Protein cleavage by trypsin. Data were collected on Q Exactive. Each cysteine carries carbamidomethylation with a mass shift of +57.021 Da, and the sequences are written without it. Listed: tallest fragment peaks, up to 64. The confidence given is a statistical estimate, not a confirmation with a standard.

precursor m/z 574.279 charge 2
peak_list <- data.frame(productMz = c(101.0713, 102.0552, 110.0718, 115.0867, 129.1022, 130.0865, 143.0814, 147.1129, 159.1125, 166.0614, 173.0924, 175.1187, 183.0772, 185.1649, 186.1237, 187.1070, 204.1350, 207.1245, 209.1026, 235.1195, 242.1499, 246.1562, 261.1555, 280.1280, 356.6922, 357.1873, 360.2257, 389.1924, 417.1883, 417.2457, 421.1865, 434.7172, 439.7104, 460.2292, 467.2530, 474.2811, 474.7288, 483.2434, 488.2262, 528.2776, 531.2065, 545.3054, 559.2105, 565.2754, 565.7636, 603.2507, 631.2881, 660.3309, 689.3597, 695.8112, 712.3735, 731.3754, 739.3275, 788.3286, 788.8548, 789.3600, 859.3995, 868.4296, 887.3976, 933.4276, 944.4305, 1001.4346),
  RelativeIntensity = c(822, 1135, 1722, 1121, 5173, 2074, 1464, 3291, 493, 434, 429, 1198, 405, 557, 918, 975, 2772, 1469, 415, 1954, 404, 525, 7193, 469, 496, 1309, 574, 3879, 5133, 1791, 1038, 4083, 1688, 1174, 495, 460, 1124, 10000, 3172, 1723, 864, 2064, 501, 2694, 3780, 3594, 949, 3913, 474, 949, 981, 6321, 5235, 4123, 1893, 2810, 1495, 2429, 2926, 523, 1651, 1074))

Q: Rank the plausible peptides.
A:
1. (pyro)-QAPHADQGVGGK (almost certain, 99%)

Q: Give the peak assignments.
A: 101.0713 is imm. Q, 110.0718 is imm. H, 129.1022 is y1-H2O, 130.0865 is y1-NH3, 147.1129 is y1, 183.0772 is b2, 186.1237 is y2-H2O, 187.1070 is y2-NH3, 204.1350 is y2, 207.1245 is int PH-CO, 209.1026 is int HA, 235.1195 is int PH, 261.1555 is y3, 280.1280 is b3, 357.1873 is y8-H2O^2, 360.2257 is y4, 389.1924 is a4, 417.1883 is b4, 417.2457 is y5, 421.1865 is int PHAD, 434.7172 is y9^2, 460.2292 is a5, 474.7288 is y10-NH3^2, 483.2434 is y10^2, 488.2262 is b5, 528.2776 is y6-NH3, 545.3054 is y6, 565.2754 is prec-H2O^2, 565.7636 is prec-NH3^2, 603.2507 is b6, 660.3309 is y7, 731.3754 is y8, 788.3286 is b8, 868.4296 is y9, 887.3976 is b9, 944.4305 is b10, 1001.4346 is b11

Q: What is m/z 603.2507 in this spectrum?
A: That peak, m/z 603.2507, is b6: the first 6 residues (QAPHAD), charge 1+.